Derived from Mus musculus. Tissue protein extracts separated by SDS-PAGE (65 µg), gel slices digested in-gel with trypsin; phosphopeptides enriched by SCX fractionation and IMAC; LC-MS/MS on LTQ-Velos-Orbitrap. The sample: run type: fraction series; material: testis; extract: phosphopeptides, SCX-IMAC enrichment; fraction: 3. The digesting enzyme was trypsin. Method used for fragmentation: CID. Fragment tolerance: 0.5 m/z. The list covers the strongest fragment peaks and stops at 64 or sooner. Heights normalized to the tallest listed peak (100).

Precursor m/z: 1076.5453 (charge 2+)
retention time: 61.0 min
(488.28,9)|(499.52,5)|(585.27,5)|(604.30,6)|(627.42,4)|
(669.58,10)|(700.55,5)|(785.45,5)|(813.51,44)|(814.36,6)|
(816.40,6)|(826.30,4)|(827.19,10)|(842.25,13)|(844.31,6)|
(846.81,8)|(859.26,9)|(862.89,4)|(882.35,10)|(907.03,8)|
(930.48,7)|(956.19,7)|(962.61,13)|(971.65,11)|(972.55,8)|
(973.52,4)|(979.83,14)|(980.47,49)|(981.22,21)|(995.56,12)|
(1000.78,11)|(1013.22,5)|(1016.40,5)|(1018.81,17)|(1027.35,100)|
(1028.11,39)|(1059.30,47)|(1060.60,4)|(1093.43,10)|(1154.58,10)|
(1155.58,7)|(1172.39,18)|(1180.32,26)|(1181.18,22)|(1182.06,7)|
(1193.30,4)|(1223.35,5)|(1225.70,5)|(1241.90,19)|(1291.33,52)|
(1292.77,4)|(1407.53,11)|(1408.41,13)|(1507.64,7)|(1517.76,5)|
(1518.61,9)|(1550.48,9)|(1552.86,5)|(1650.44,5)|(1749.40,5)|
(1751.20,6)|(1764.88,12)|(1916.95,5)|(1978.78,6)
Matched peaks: 813.51 -> y7, 980.47 -> y8 +S[+79.9663], 1093.43 -> y9 +L, 1180.32 -> y10 +S, 1407.53 -> y12 +VQ, 1650.44 -> y14 +DQ, 844.31 -> b7, 1059.30 -> b9 +QS, 1172.39 -> b10 +L, 995.56 -> y9-98, 1517.76 -> y13-18, 1518.61 -> y13-17, 1552.86 -> y14-98, 907.03 -> y16-98(2+), 826.30 -> b7-18, 827.19 -> b7-17, 1154.58 -> b10-18, 1764.88 -> b16-98, 816.40 -> a7, 882.35 -> y8-98 or y15(2+), 1027.35 -> parent-98(2+), 814.36 -> y7 iso1, 1181.18 -> y10 iso1
Candidate: IQFLDQVQSLS[+79.9663]PEALLDR (0.99)
Mods: phosphorylation on S11
Formula: C92H151N24O33P
Calculated monoisotopic mass: 2151.0613 Da
Error: +6.8 ppm
Matched intensity: 52%
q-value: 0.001
Organism: Mus musculus